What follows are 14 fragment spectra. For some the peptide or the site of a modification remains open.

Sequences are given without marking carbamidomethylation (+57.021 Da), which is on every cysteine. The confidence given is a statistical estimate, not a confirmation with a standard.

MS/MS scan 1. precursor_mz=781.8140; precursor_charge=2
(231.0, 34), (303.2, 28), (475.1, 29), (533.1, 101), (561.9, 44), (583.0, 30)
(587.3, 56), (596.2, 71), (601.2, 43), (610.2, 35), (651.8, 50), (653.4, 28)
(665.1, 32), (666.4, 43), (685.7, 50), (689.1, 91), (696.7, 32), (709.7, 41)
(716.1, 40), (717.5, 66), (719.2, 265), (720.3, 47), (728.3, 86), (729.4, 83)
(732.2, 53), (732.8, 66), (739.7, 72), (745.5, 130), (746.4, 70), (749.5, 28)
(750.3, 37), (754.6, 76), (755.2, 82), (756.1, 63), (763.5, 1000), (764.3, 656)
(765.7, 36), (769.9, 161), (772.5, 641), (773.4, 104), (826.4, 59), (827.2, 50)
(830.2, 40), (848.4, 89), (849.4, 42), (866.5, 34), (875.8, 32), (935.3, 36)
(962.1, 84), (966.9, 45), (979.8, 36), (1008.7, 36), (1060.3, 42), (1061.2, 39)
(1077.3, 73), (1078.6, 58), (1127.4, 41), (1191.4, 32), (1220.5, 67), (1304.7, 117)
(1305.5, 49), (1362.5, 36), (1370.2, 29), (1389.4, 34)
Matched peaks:
533.1 → y4
719.2 → y6 +GE
848.4 → y7 +E
962.1 → y8 +N
1077.3 → y9 +D
1191.4 → y10 +N
596.2 → y10++
1304.7 → y11 +I
717.5 → y12++ +E
601.2 → b5
1060.3 → y9-NH3
826.4 → b7-H2O
1127.4 → b10-H2O
231.0 → a2
772.5 → prec-H2O++
720.3 → y6 M+1
849.4 → y7 M+1
1305.5 → y11 M+1
Best hit: EEINDNEGEDENR
Probability: 0.99
Modifications: none | Precursor mass error: +0.4 ppm | Protein match: Endoplasmin homolog (KP509_32G055000, A0A8T2QTH4)

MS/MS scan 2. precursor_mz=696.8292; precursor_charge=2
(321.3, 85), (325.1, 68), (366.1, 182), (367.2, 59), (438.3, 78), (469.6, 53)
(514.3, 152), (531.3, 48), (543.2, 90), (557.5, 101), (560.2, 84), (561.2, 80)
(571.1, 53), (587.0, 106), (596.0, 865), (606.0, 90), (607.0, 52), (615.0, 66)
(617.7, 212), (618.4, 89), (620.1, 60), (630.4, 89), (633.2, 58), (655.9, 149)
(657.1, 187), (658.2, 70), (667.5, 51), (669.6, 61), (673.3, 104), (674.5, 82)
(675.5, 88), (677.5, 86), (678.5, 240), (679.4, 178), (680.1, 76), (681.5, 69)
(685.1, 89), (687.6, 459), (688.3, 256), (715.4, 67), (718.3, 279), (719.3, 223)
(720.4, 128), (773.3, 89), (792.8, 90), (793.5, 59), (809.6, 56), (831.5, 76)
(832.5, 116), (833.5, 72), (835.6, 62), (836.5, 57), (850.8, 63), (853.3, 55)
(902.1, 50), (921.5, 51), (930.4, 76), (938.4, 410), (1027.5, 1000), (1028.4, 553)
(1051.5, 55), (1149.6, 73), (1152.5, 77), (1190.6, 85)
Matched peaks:
715.4 → y5
930.4 → y7 +SQ
1027.5 → y8 +P
514.3 → y8++
1190.6 → y9 +Y
596.0 → y9++
366.1 → b3 +MAY
678.5 → b6 +PSQ
687.6 → prec-H2O++
367.2 → b3 M+1
1028.4 → y8 M+1
Best hit: MAYPSQYELYK
Probability: 0.90
Modifications: none | Precursor mass error: +0.5 ppm | Protein match: adenylate kinase (KP509_13G038800, A0A8T2TKA4)

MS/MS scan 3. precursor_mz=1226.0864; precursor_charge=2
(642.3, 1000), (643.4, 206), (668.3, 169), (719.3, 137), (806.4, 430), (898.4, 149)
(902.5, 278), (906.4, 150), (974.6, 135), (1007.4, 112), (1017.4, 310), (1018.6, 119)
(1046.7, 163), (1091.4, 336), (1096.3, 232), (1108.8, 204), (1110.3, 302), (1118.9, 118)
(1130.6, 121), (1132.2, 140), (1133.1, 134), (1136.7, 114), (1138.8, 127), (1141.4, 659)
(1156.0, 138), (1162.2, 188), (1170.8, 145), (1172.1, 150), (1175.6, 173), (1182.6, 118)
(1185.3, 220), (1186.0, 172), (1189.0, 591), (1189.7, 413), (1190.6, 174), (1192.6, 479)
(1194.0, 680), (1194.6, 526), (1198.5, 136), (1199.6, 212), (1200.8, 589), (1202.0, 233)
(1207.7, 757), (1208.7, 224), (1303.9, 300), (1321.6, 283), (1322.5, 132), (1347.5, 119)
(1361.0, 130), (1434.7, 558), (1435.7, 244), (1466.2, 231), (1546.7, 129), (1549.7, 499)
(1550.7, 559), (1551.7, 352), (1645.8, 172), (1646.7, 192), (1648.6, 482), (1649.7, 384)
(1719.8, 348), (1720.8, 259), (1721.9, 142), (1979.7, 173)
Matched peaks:
719.3 → y6
806.4 → y7 +S
1091.4 → y10 +GEV
1192.6 → y11 +T
1321.6 → y12 +E
1434.7 → y13 +L
1549.7 → y14 +D
1648.6 → y15 +V
1719.8 → y16 +A
1141.4 → y21++
902.5 → b9
1017.4 → b10 +D
1130.6 → b11 +L
1546.7 → b15
1645.8 → b16 +V
1018.6 → b10 M+1
1322.5 → y12 M+1
1435.7 → y13 M+1
1550.7 → y14 M+1
1646.7 → b16 M+1
1649.7 → y15 M+1
1720.8 → y16 M+1
Best hit: LGPGM(ox)M(ox)IAVDLETGEVSENTEVK
Probability: 0.98
Modifications: oxidation on M5 and oxidation on M6 | Precursor mass error: +1.1 ppm | Protein match: glutamate synthase (ferredoxin) (KP509_38G027700, A0A8T2Q2J3)

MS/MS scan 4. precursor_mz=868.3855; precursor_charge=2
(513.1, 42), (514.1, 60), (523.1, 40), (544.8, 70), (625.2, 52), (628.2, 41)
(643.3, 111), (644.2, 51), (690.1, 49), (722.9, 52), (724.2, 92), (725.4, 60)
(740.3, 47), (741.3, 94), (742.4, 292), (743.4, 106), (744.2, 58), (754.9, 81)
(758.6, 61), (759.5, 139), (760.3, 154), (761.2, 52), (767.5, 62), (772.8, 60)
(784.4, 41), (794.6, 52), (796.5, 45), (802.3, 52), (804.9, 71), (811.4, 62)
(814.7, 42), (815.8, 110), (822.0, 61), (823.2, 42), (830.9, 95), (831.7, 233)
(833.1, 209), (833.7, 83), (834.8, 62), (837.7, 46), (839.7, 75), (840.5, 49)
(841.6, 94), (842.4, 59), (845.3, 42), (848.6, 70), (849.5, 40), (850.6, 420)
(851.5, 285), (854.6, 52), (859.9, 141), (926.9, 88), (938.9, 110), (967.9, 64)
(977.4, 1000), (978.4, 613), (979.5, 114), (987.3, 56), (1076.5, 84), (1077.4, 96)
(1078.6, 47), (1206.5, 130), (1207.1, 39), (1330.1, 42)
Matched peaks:
977.4 → y9
1076.5 → y10 +V
759.5 → b7
513.1 → b5-H2O
514.1 → b5-NH3
643.3 → b6-NH3
741.3 → b7-H2O
742.4 → b7-NH3
644.2 → b6-NH3 M+1
743.4 → b7-NH3 M+1
978.4 → y9 M+1
Best hit: TEDNAEVPTSEGTETR
Probability: 0.60
Next best: something unlisted [0.40]

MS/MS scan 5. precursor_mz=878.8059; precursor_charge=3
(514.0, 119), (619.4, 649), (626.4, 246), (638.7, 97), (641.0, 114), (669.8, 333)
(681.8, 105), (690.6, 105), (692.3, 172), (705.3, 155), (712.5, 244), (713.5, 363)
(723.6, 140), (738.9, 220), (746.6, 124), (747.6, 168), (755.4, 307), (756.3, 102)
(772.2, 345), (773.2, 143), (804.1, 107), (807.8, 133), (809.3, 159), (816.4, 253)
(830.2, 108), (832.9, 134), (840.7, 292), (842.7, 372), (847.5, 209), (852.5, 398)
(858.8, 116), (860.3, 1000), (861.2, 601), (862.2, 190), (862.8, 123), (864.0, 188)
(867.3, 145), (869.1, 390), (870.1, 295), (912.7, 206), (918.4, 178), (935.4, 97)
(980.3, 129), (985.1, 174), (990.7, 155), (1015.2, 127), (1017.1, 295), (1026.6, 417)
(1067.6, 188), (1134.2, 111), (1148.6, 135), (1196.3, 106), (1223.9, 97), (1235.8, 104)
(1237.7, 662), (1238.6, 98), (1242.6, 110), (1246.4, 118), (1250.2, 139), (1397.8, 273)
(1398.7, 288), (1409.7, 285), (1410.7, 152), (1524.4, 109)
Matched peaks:
816.4 → y8
1026.6 → y10 +PI
514.0 → y10++
1237.7 → y12 +PN
619.4 → y12++
669.8 → y13++ +T
1409.7 → y14 +A
1017.1 → y20++
1397.8 → b14
1196.3 → b24++
755.4 → b8-NH3
690.6 → b14-H2O++
738.9 → b15-H2O++
1235.8 → b25-H2O++
756.3 → b8-NH3 M+1
1238.6 → y12 M+1
1398.7 → b14 M+1
1410.7 → y14 M+1
Best hit: LNSTSVAVKPVEATPNPISAGEEVPK
Probability: 0.90
Modifications: none | Precursor mass error: +1.8 ppm | Protein match: Uncharacterized protein (KP509_13G004300, A0A8T2TAY0)

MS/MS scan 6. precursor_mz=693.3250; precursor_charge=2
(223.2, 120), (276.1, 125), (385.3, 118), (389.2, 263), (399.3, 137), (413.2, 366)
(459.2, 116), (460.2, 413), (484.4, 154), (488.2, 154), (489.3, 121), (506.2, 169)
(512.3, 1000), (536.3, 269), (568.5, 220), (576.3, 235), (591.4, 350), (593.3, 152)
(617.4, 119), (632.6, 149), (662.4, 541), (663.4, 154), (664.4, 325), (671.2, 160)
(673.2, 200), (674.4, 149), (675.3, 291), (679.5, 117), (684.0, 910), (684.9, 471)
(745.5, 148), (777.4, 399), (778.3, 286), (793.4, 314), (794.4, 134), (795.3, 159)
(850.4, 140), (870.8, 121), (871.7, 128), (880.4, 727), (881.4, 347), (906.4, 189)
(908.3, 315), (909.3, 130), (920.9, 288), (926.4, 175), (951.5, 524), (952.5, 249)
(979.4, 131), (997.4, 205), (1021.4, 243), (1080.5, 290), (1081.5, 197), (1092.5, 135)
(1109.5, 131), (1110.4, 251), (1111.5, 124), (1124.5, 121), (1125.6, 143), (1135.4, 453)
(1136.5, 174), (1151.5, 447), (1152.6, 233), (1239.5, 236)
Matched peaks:
276.1 → y2 +EK
389.2 → y3 +L
460.2 → y4 +A
591.4 → y5 +M
662.4 → y6 +A
793.4 → y7 +M
880.4 → y8 +S
951.5 → y9 +A
1080.5 → y10 +E
1151.5 → y11 +A
576.3 → y11++
506.2 → b5
593.3 → b6 +S
795.3 → b8 +MA
926.4 → b9 +M
997.4 → b10 +A
1110.4 → b11 +L
1239.5 → b12 +E
488.2 → b5-H2O
777.4 → b8-H2O
908.3 → b9-H2O
979.4 → b10-H2O
1092.5 → b11-H2O
684.0 → prec-H2O++
663.4 → y6 M+1
794.4 → y7 M+1
881.4 → y8 M+1
909.3 → b9-H2O M+1
952.5 → y9 M+1
1081.5 → y10 M+1
1111.5 → b11 M+1
1152.6 → y11 M+1
Best hit: SFAEASMAMALEK
Probability: 0.99
Modifications: none | Precursor mass error: -0.9 ppm | Protein match: Isocitrate dehydrogenase [NADP] (KP509_21G023100, A0A8T2SA62)

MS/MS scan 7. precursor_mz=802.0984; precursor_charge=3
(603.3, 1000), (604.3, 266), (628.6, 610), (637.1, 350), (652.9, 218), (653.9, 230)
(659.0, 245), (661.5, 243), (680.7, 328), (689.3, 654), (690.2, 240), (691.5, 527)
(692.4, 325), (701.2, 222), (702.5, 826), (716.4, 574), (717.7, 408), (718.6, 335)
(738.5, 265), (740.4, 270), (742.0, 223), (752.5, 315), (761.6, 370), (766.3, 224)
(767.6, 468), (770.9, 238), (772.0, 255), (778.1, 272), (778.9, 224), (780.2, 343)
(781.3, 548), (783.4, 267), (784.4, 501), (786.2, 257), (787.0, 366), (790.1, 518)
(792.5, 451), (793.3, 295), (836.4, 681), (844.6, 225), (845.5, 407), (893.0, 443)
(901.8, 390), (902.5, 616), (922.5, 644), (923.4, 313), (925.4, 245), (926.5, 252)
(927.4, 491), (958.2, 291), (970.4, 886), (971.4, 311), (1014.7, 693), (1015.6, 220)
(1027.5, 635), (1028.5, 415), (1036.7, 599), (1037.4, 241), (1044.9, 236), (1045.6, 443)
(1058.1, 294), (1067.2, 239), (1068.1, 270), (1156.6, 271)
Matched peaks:
689.3 → y6
970.4 → y9 +PAL
1027.5 → y10 +G
1156.6 → y11 +E
836.4 → y16++
766.3 → b15++
922.5 → b18++ +ALQ
958.2 → b19++ +A
1014.7 → b20++ +L
1058.1 → b21++ +S
690.2 → y6 M+1
971.4 → y9 M+1
1028.5 → y10 M+1
Best hit: AHAIILNSSEVLEGPALQALSDR
Probability: 0.99
Modifications: none | Precursor mass error: -1.0 ppm | Protein match: Glycosyltransferase (KP509_38G051000, A0A8T2Q4G6)

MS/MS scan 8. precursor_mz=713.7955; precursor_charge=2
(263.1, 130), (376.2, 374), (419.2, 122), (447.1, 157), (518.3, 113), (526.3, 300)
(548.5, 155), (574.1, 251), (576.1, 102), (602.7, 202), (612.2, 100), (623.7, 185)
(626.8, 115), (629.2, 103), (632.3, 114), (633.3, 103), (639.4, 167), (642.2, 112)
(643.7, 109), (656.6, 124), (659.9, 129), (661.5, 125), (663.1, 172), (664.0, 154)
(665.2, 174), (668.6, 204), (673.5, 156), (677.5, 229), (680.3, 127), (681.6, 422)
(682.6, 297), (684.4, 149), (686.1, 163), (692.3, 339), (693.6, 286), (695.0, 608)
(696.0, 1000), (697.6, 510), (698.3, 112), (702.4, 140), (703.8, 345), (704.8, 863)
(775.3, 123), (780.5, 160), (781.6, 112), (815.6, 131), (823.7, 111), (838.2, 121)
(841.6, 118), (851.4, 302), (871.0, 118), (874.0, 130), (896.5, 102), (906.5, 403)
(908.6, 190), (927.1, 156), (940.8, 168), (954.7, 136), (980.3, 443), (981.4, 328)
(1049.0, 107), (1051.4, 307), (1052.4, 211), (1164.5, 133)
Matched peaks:
419.2 → y3 +DER
518.3 → y4 +V
780.5 → y6 +M(ox)D
851.4 → y7 +A
980.3 → y8 +E
1051.4 → y9 +A
526.3 → y9++
1164.5 → y10 +L
263.1 → b2 +DM(ox)
376.2 → b3 +L
447.1 → b4 +A
576.1 → b5 +E
704.8 → prec-H2O++
981.4 → y8 M+1
1052.4 → y9 M+1
Best hit: DM(ox)LAEAM(ox)DVDER
Probability: 0.99
Modifications: oxidation on M2 and oxidation on M7 | Precursor mass error: +0.9 ppm

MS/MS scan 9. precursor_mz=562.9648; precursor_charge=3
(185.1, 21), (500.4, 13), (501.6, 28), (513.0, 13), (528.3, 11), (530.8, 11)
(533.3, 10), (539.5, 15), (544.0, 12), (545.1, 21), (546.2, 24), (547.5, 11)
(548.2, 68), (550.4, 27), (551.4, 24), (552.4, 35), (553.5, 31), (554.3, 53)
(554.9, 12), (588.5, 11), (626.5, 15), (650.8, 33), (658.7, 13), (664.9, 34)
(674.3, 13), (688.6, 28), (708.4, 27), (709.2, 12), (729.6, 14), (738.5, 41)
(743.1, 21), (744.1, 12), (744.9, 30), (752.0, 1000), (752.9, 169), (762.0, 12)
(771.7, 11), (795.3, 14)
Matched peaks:
650.8 → y11++
708.4 → y12++ +D
752.0 → y13++ +S
185.1 → b2 +AI
Best hit: AISDQAYEIALSHIR
Probability: 0.90
Modifications: none | Precursor mass error: -0.7 ppm | Protein match: AAA+ ATPase domain-containing protein (KP509_03G093200, A0A8T2V221)

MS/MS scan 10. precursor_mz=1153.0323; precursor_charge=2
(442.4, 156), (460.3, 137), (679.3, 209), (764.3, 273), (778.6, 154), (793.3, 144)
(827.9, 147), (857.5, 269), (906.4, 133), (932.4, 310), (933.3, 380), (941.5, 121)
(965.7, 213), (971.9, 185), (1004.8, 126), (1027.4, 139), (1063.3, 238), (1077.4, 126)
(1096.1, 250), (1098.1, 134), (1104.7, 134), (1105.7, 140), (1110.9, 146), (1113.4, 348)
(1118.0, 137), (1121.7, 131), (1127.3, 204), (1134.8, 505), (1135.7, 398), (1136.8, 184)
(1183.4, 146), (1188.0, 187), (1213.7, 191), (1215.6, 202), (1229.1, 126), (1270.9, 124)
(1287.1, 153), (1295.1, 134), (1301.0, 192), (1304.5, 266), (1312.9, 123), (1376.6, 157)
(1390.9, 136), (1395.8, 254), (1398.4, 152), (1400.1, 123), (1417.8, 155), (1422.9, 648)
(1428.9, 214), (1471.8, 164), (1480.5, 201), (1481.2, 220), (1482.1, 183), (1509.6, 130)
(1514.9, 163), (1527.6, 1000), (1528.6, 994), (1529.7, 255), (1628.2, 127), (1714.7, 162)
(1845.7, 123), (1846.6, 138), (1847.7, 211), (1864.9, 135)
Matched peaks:
460.3 → y4
793.3 → y7 +DFA
1027.4 → y9 +SF
1215.6 → y11 +ST
1527.6 → y15
764.3 → y15++
932.4 → b8
1845.7 → b17
1509.6 → y15-H2O
857.5 → b7-H2O or y16++
1528.6 → y15 M+1
1846.6 → b17 M+1
Best hit: VMVFDWPGSASTSFDFAPTSR
Probability: 0.90
Modifications: none | Precursor mass error: -0.9 ppm | Protein match: AB hydrolase-1 domain-containing protein (KP509_25G039400, A0A8T2RPL1)

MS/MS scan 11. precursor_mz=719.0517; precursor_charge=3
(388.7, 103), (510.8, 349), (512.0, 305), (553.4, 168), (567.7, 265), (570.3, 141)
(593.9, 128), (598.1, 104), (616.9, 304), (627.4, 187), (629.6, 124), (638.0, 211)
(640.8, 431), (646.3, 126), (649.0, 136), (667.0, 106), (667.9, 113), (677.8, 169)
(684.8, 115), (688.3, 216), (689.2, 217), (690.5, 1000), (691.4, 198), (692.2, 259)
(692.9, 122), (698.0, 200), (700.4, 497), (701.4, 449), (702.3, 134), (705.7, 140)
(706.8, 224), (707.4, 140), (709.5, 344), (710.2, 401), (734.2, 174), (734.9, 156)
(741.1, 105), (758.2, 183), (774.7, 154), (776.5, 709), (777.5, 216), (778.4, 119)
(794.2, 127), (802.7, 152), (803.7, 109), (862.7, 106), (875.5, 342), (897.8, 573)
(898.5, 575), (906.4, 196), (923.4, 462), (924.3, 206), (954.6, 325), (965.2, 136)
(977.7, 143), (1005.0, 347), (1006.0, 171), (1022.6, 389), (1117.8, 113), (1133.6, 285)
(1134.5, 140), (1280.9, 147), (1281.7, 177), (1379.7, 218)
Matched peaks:
689.2 → y6
875.5 → y8 +VS
1022.6 → y9 +F
616.9 → y11++ +PL
923.4 → b8
510.8 → b9++ +P
1133.6 → b10 +L
640.8 → b11++ +F
734.2 → b13++ +VS
862.7 → b15++ +EQ
897.8 → b16++ +A
954.6 → b17++ +L
1005.0 → b18++ +T
906.4 → b8-NH3
388.7 → y7++ or b7++
690.5 → y12++ or b12++
776.5 → y7 or b7
1379.7 → y12 or b12
924.3 → b8 M+1
1134.5 → b10 M+1
Best hit: LGIQNSYFPLFVSEQALTK
Probability: 0.90
Modifications: none | Precursor mass error: -1.3 ppm | Protein match: proline--tRNA ligase (KP509_34G026500, A0A8T2QJQ5)

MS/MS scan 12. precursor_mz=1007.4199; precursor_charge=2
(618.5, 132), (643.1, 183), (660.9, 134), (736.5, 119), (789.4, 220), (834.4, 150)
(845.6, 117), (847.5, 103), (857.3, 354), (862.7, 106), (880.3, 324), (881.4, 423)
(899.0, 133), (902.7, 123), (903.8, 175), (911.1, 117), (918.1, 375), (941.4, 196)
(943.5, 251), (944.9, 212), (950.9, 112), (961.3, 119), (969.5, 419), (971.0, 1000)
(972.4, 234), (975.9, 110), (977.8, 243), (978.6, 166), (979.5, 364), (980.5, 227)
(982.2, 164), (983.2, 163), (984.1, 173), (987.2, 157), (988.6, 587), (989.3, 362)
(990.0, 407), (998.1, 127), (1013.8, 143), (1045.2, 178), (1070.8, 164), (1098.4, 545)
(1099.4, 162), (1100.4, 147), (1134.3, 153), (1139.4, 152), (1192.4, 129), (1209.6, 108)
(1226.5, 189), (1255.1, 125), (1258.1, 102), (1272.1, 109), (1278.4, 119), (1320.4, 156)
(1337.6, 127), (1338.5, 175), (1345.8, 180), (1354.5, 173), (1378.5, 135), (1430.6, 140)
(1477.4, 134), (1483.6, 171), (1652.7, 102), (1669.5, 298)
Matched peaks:
880.3 → y9
1098.4 → y11 +SM
1226.5 → y12 +Q
1354.5 → y13 +Q
1483.6 → y14 +E
1669.5 → y16 +DA
1134.3 → b10
1278.4 → b12 +GS
643.1 → b6-NH3
1099.4 → y11 M+1
Best hit: TNEDAEQQSMGSTSQGSEK
Probability: 0.90
Modifications: none | Precursor mass error: +1.2 ppm | Protein match: CBM20 domain-containing protein (KP509_29G020900, A0A8T2R5C6)

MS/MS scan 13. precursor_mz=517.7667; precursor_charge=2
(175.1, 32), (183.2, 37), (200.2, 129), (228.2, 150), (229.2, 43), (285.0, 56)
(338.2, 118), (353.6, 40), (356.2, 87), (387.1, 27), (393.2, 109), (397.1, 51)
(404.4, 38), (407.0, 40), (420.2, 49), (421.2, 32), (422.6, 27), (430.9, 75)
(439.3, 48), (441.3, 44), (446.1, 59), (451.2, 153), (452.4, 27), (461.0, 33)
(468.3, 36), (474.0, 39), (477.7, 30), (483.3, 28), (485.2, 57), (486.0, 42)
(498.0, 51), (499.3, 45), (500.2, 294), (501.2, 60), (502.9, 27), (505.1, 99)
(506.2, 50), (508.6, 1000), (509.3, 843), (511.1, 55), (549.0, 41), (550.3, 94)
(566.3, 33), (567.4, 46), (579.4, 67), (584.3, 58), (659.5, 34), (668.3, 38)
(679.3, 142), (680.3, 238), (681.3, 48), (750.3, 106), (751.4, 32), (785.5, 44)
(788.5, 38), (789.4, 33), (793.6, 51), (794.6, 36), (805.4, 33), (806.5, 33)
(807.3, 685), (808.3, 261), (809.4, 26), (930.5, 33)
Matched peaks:
175.1 → y1 +R
451.2 → y3 +FE
550.3 → y4 +V
679.3 → y5 +E
750.3 → y6 +A
807.3 → y7 +G
228.2 → b2 +NL
356.2 → b4 +GA
485.2 → b5 +E
584.3 → b6 +V
338.2 → b4-H2O
566.3 → b6-H2O
200.2 → a2
508.6 → prec-H2O++
452.4 → y3 M+1
751.4 → y6 M+1
808.3 → y7 M+1
Best hit: NLGAEVFER
Probability: 0.99
Modifications: none | Precursor mass error: -0.4 ppm | Protein match: Protoporphyrinogen oxidase (KP509_34G041000, A0A8T2QL57)

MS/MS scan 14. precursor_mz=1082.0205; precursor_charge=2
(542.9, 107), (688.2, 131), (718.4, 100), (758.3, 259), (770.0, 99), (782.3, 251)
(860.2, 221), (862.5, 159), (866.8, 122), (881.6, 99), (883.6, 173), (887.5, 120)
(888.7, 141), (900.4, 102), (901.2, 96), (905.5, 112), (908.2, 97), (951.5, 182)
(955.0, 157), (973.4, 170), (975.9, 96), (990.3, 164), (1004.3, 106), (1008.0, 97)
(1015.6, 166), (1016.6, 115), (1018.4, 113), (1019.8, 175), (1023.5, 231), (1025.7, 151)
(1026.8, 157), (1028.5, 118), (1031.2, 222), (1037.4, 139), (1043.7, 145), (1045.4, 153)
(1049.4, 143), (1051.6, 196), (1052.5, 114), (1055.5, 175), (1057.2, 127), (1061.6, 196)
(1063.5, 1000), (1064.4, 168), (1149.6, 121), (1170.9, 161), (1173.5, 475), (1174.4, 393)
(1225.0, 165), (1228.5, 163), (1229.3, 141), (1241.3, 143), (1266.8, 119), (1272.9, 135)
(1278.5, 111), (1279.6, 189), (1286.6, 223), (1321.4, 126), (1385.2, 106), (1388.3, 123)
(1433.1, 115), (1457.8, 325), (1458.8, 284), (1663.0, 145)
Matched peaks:
758.3 → y7
887.5 → y8 +E
1015.6 → y9 +Q
1173.5 → y11 +SA
1286.6 → y12 +I
1457.8 → y14 +GN
866.8 → y17++ +SGM
990.3 → b10
688.2 → b7-H2O
860.2 → b9-NH3
973.4 → b10-NH3
1016.6 → y9 M+1
1174.4 → y11 M+1
1458.8 → y14 M+1
Best hit: TDITSGMGNISAQEGAENIVR
Probability: 0.90
Modifications: none | Precursor mass error: -0.4 ppm

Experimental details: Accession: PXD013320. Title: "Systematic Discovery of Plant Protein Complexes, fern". Sample: Ceratopteris richardii. Frozen fronds powdered, extracted in Tris/NaCl/NP40 buffer, fractionated by SEC (BioSep SEC-s4000), SP3 bead digestion with trypsin, C18 desalting, Orbitrap Fusion data-dependent CID, 75 min gradient. Digestion enzyme: trypsin. Instrument for these spectra: Orbitrap Fusion. The fragment scans are low resolution (about ±0.5 m/z).